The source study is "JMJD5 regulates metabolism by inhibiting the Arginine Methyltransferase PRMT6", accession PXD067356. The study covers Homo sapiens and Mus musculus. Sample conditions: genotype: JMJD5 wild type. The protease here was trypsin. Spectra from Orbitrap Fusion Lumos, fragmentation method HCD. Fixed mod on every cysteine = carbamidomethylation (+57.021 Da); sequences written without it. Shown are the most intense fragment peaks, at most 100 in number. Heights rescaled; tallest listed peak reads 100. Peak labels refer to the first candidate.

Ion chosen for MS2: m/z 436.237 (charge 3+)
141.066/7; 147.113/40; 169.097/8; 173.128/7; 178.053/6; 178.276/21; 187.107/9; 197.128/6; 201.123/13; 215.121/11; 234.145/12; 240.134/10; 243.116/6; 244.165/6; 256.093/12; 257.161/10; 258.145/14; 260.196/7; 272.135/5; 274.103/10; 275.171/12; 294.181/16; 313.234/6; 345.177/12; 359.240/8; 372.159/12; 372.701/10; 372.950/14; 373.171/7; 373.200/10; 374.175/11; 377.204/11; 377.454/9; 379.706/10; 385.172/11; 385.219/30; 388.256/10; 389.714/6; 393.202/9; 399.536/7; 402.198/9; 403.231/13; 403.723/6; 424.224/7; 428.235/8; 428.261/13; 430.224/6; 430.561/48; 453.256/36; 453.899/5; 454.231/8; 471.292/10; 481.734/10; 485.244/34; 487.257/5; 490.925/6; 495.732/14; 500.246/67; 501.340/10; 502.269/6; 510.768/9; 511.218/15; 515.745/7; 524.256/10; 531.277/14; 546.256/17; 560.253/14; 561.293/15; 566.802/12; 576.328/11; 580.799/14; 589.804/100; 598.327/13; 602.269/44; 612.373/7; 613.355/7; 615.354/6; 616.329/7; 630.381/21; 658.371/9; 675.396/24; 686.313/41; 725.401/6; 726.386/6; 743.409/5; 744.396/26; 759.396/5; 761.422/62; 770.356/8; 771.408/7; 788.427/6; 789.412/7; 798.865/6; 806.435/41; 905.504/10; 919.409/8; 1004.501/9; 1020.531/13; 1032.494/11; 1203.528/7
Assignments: 147.113 [y1 +K]; 260.196 [y2 +L]; 576.328 [y4 +RC]; 675.396 [y5 +V]; 806.435 [y6 +M]; 403.723 [y6 2+]; 905.504 [y7 +V]; 453.256 [y7 2+]; 1020.531 [y8 +D]; 510.768 [y8 2+]; 561.293 [y9 2+ +T]; 589.804 [y10 2+ +G]; 402.198 [b4]; 524.256 [b9 2+]; 580.799 [b10 2+ +L]; 658.371 [y5-NH3]; 789.412 [y6-NH3]; 169.097 [b2-NH3]; 385.172 [b4-NH3]; 515.745 [b9-NH3 2+]; 430.561 [p-NH3 3+]; 256.093 [int. GTD-H2O]; 274.103 [int. GTD]; 373.171 [int. GTDV]; 430.224 [int. RCL]
Candidate: KGTDVMVRCLK - 99%
Modifications: only the fixed ones; Chemical formula: C54H99N17O16S2; Monoisotopic mass: 1305.6897 Da; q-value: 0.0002; Observed mass: 1305.689 Da; Residues the ladder does not order: R8-C9